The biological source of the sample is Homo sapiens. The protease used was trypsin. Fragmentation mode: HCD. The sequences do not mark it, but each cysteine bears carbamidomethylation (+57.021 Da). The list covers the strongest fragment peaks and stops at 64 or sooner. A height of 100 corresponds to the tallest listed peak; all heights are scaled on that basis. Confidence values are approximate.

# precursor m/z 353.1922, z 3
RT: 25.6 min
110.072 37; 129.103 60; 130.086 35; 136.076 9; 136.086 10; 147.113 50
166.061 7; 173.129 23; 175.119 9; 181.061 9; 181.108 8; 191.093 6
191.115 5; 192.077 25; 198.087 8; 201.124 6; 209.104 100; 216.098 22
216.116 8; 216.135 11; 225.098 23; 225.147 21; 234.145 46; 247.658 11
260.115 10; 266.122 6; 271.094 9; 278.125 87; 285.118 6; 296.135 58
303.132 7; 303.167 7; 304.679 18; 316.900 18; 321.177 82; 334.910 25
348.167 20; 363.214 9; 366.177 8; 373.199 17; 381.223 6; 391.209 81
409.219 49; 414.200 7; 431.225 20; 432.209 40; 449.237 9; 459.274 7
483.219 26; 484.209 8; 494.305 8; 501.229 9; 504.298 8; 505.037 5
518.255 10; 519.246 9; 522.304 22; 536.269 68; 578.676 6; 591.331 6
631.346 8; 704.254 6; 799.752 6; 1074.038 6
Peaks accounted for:
147.113	y1
234.145	y2
321.177	y3
449.237	y4
536.269	y5
209.104	b2
296.135	b3
409.219	b4
522.304	b5
129.103	y1-H2O
130.086	y1-NH3
216.135	y2-H2O
303.167	y3-H2O
431.225	y4-H2O
432.209	y4-NH3
216.116	y4-H2O++
518.255	y5-H2O
519.246	y5-NH3
631.346	y6-H2O
191.093	b2-H2O
278.125	b3-H2O
391.209	b4-H2O
504.298	b5-H2O
591.331	b6-H2O
181.108	a2
381.223	a4
494.305	a5
173.129	SL-CO internal
198.087	SQ-H2O internal
201.124	SL internal
216.098	SQ internal
225.098	HS internal
285.118	SQS-H2O internal
303.132	SQS internal
110.072	imm(H)
Rank 1: AHSLLSQSSK
Match confidence: 0.99
Close rivals: nothing close
Elemental formula: C44H76N14O16; Monoisotopic mass: 1056.5564 Da; Taxon: Homo sapiens; Measured neutral mass: 1056.555 Da; Order not fixed by the main ion series: A1-H2